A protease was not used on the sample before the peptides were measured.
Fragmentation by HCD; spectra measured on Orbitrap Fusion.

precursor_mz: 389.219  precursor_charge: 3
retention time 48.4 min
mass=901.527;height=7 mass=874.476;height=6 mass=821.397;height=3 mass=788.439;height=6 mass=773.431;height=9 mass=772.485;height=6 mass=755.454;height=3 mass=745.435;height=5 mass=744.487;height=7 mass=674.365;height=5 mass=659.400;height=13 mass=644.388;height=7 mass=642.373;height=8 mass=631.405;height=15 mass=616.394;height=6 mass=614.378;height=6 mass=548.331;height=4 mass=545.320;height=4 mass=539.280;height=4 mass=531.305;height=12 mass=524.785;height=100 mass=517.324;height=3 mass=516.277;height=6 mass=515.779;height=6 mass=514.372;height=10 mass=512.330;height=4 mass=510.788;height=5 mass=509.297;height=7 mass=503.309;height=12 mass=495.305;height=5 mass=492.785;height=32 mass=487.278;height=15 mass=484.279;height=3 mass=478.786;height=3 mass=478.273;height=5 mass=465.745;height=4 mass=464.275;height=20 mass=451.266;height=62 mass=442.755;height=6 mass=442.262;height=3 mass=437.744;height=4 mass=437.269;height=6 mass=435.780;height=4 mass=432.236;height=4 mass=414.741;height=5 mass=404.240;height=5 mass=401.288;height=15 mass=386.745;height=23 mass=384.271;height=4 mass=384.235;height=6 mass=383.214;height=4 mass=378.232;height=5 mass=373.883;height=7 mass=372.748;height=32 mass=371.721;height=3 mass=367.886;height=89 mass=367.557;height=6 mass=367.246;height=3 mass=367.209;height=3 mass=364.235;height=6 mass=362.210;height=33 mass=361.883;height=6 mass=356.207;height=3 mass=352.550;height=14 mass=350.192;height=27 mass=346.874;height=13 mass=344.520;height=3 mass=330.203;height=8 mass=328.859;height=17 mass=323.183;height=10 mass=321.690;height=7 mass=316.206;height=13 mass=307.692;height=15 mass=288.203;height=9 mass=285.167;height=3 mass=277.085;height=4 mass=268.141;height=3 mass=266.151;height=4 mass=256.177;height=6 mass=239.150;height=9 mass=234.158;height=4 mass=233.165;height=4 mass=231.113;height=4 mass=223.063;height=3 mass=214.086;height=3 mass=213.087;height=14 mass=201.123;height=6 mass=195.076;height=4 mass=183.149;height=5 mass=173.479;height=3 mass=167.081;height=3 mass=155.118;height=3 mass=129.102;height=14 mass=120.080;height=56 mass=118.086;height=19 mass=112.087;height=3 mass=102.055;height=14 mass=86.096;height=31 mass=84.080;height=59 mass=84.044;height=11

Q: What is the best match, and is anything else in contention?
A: KVRQFIEM[+15.9949]V
Est. probability: 99%

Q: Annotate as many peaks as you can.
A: {"Imm-E-H2O": 84.044, "Imm-K-NH3": 84.080, "Imm-L/I": 86.096, "Imm-E": 102.055, "Imm-R-NH3": 112.087, "y1+": 118.086, "Imm-F": 120.080, "y2-CH4SO+": 201.123, "b5-NH3++": 321.690, "b5++": 330.203, "b3-NH3+": 367.246, "p-CH4SO+++": 367.886, "b6-NH3++": 378.232, "p-H2O+++": 383.214, "int VRQ": 384.235, "b3+": 384.271, "b6++": 386.745, "int RQF": 432.236, "b7-H2O++": 442.262, "b7-NH3++": 442.755, "b7++": 451.266, "b4-NH3+": 495.305, "b4+": 512.330, "b8-H2O++": 515.779, "b8-H2O++ 13C": 516.277, "b8++": 524.785, "int VRQF": 531.305, "int RQFI": 545.320, "a5+": 631.405, "b5-NH3+": 642.373, "b5+": 659.400, "a6+": 744.487, "b6-NH3+": 755.454, "b6+": 772.485, "y7-CH4SO+": 874.476, "b7+": 901.527}

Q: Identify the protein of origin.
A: Ran-binding protein 9 (RANBP9, Q96S59), residues 445 to 453.